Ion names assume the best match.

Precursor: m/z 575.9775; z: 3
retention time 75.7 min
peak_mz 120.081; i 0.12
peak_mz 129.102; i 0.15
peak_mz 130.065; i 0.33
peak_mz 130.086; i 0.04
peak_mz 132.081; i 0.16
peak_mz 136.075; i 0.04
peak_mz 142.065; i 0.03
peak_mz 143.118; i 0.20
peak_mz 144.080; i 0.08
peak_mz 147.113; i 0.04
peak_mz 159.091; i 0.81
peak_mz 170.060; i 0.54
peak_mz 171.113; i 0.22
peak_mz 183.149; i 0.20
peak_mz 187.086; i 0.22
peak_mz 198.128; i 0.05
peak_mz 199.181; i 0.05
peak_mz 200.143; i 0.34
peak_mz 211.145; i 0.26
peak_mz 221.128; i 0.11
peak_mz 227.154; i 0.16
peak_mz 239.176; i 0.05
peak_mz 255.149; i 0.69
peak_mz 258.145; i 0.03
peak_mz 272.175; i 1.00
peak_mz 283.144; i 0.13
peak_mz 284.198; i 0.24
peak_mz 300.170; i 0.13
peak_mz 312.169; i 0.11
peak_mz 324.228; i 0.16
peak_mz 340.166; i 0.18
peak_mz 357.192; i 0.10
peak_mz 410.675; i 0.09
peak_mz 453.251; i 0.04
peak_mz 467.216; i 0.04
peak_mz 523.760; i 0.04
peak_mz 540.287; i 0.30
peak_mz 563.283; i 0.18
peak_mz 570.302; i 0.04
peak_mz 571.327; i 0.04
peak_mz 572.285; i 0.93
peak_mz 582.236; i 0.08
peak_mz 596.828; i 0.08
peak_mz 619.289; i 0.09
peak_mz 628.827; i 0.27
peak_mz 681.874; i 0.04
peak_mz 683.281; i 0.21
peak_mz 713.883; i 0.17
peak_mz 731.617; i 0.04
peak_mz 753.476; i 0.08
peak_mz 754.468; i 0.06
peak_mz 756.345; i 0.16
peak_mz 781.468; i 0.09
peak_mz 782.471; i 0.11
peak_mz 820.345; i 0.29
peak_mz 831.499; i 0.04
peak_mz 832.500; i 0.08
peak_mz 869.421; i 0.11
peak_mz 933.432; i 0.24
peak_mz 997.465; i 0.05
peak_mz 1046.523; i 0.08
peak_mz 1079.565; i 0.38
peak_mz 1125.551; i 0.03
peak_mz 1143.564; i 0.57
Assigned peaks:
147.11 → y1 +K
582.24 → y4 +C[Carbamidomethyl]M[Oxidation]Q
683.28 → y5 +T
820.35 → y6 +H
410.68 → y6(2+)
933.43 → y7 +L
467.22 → y7(2+)
523.76 → y8(2+) +L
1143.56 → y9 +P
572.29 → y9(2+)
628.83 → y10(2+) +L
713.88 → y12(2+) +GI
300.17 → b2 +WL
357.19 → b3 +G
129.10 → y1-H2O
130.09 → y1-NH3
258.15 → y2-NH3
619.29 → y5-CH4SO
756.35 → y6-CH4SO
1079.57 → y9-CH4SO
1125.55 → y9-H2O
540.29 → y9-CH4SO(2+)
563.28 → y9-H2O(2+)
596.83 → y10-CH4SO(2+)
272.18 → a2
570.30 → parent-NH3(3+)
143.12 → LG-CO internal
171.11 → LG internal
183.15 → LP-CO internal
211.15 → LP internal
284.20 → LGI internal
324.23 → ILP internal
159.09 → immonium W
Best hit: WLGILPLLHTC[Carbamidomethyl]M[Oxidation]QK (prob. 99%)
PTMs: carbamidomethylation on C11 and oxidation on M12
Calculated monoisotopic mass: 1724.9106 Da
Precursor error: +0.0 ppm
Taxon: Mus musculus
Neutral mass: 1724.911 Da

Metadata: In terms of species, the sample is from Mus musculus. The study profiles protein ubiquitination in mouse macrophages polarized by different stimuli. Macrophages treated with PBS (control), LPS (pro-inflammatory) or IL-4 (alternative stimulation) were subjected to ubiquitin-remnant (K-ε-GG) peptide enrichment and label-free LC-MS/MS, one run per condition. enzyme=trypsin. Instrument: Q Exactive; fragmentation: HCD.